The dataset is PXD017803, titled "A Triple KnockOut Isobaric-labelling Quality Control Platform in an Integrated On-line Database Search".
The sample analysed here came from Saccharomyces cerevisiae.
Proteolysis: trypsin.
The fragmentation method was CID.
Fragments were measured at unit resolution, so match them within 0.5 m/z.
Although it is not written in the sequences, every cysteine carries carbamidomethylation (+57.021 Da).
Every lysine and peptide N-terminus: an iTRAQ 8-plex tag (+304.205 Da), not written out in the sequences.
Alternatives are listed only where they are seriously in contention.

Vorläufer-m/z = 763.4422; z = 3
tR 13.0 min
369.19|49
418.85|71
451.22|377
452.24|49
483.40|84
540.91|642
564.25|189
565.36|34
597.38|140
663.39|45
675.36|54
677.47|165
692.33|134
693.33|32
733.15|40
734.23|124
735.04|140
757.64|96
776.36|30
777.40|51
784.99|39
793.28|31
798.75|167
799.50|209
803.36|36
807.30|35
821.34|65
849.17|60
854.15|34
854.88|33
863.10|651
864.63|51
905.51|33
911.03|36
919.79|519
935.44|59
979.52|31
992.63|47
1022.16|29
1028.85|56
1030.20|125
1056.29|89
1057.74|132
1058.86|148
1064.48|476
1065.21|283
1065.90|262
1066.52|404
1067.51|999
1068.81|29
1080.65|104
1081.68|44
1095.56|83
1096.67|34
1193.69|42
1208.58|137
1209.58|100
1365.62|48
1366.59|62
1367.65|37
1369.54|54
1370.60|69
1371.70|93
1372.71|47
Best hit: KVEDICNEQIK
Confidence in the match: secure
Alternative assignments: none found
Modified residues: only the fixed ones; Elemental formula: C78[13C]21H170N25[15N]3O30S; Matched intensity: 50%; Cleavages seen: 10 of 10; Source protein: Alanine--tRNA ligase, mitochondrial (ALA1, P40825); Protein's organism: Saccharomyces cerevisiae; Observed mass: 2287.305 Da; Order taken from the database: none
Fragment annotation: 369.19 b1(2+); 418.85 b2(2+); 451.22 y1; 452.24 y1 iso1; 483.40 b3(2+); 540.91 b4(2+); 564.25 y2; 565.36 y2 iso1; 597.38 b5(2+); 675.36 y3-NH3; 677.47 b6(2+); 692.33 y3; 693.33 y3 iso1; 734.23 b7(2+); 757.64 precursor-H2O(3+); 776.36 y10(2+); 798.75 b8(2+); 803.36 y4-H2O; 821.34 y4; 863.10 b9(2+); 919.79 b10(2+); 935.44 y5; 1080.65 b4; 1081.68 b4 iso1; 1095.56 y6; 1096.67 y6 iso1; 1193.69 b5; 1208.58 y7; 1209.58 y7 iso1